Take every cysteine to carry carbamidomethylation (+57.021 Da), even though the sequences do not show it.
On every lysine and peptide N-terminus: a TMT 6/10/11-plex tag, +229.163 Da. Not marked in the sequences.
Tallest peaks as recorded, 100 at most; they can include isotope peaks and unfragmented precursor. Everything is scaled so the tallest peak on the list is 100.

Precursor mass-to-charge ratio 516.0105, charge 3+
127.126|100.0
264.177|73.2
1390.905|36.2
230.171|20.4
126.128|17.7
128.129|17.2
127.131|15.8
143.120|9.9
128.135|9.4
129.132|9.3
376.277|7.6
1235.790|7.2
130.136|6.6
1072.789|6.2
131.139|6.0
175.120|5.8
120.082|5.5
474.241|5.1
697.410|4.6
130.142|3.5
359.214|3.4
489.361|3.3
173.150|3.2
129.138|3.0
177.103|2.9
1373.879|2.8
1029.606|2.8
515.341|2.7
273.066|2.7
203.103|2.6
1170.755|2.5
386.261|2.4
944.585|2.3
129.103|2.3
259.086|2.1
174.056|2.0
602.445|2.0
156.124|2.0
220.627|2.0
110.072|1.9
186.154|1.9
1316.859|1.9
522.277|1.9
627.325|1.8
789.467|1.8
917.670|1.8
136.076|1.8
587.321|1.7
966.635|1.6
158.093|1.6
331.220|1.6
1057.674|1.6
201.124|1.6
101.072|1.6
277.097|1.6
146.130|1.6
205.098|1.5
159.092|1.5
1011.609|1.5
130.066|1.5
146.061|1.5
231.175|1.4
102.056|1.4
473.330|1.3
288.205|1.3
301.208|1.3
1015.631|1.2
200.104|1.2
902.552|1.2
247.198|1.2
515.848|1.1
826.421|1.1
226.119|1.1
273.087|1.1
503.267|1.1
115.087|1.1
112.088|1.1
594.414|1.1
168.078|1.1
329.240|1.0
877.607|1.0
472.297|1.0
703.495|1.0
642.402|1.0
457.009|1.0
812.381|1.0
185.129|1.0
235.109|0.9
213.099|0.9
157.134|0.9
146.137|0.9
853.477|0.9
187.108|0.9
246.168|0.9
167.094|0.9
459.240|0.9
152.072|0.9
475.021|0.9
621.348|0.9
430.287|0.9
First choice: EDIKILK
Reliability: 75%
Annotation: 102.056 [immonium E]; 126.128 [tag reporter]; 127.126 [tag reporter]; 127.131 [tag reporter]; 128.129 [tag reporter]; 128.135 [tag reporter]; 129.132 [tag reporter]; 129.138 [tag reporter]; 130.136 [tag reporter]; 130.142 [tag reporter]; 131.139 [tag reporter]; 230.171 [tag ion]; 231.175 [tag ion isotope]; 331.220 [a1]; 359.214 [b1]; 376.277 [y1]; 474.241 [b2]; 489.361 [y2]; 587.321 [b3]; 594.414 [y6^2+]; 602.445 [y3]; 944.585 [b4]; 1057.674 [b5]; 1072.789 [y5]; 1170.755 [b6]

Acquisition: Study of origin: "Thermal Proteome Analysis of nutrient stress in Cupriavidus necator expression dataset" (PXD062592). Sample origin: Cupriavidus necator H16. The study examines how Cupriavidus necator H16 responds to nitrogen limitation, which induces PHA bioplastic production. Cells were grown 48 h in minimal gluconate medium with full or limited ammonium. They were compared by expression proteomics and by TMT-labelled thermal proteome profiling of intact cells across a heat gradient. Digestion of the proteins employed trypsin. What were the spectra measured on? Q Exactive. Peaks come from MaxQuant's processed lists, in which most multiply charged fragments are given as 1+.